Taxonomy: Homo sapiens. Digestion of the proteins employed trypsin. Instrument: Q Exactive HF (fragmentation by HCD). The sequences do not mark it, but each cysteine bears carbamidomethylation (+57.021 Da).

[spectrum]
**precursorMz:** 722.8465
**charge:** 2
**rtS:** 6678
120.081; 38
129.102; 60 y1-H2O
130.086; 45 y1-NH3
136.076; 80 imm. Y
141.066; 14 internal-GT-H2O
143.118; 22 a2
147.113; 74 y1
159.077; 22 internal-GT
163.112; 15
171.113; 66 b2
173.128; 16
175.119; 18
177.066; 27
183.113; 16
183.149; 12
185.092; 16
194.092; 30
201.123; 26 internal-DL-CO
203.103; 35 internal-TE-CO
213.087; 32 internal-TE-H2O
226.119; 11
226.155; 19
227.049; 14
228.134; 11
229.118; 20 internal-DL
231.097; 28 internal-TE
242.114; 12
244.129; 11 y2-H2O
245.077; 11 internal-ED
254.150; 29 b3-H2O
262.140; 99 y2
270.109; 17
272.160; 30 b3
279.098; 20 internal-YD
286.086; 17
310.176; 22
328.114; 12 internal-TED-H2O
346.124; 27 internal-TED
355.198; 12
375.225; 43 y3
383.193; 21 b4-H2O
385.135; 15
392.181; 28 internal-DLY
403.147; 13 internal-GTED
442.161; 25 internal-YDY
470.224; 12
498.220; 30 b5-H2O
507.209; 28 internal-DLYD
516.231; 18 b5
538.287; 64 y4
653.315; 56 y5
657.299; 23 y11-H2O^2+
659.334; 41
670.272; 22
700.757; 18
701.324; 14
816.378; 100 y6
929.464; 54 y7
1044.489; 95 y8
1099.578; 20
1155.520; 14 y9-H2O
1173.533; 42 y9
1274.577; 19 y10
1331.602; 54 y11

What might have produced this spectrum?
LGTEDLYDYIDK
Estimated confidence: confident

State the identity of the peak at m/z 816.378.
m/z 816.378 represents y6, namely the last 6 residues (YDYIDK), charge 1+.

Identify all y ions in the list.
y1, y2, y3, y4, y5, y6, y7, y8, y9, y10 and y11.

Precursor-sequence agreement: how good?
The calculated m/z is 722.8457, so the error is +1.0 ppm.